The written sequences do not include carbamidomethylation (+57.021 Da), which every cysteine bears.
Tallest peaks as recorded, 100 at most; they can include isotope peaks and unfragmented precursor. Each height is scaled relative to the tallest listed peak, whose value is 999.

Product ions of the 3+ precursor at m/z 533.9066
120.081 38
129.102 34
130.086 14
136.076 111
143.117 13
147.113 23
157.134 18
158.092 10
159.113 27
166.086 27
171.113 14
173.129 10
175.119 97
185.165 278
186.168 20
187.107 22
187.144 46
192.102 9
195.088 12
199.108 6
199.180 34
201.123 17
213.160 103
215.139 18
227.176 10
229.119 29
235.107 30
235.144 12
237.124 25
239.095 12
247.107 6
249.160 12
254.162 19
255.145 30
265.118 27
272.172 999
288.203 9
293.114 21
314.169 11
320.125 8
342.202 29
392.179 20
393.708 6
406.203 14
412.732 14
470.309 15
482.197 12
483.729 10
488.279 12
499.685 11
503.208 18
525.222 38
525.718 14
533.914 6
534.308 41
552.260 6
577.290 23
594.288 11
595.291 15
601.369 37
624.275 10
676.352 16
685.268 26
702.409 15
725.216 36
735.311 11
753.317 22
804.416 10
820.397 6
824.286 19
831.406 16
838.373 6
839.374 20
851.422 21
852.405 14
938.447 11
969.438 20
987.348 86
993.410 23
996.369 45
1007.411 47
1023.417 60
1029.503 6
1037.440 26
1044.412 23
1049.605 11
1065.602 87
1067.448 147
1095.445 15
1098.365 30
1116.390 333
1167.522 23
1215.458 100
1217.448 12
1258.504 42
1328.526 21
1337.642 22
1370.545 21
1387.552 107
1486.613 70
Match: IVEYVPENSCDPR with a sodium ion in place of a proton (+21.982 Da) (unlocalised), probability 90%
Measured neutral mass: 1598.698 Da
Assignments: immonium Y at 136.076, y1-NH3 at 158.092, y1 at 175.119, a2 at 185.165, a2+i at 186.168, internal VE-CO at 201.123, b2 at 213.160, internal VE at 229.119, y2-H2O at 254.162, y2-NH3 at 255.145, y4-H2O²⁺ at 265.118, y2 at 272.172, internal EY at 293.114, b3 at 342.202, internal VEY at 392.179, y11-H2O²⁺ at 685.268, internal PE[Cation:Na]NSCD at 725.216, y12-NH3²⁺ at 735.311, b7 at 852.405, y8 at 996.369, y9 at 1095.445, y10 at 1258.504, b11 at 1328.526, y11-NH3 at 1370.545, y11 at 1387.552, y12 at 1486.613

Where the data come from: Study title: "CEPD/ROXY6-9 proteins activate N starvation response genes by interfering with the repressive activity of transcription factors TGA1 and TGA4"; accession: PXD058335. The sample was sourced from Arabidopsis thaliana. Experimental condition: strain: Col-0; material: root; treatment: biotin 150 µM, 1 h; extract: streptavidin pull-down of biotinylated proteins. The protease here was trypsin. Instrument = Q Exactive HF. Fragment peaks have been charge-reduced to 1+ wherever their charge could be determined.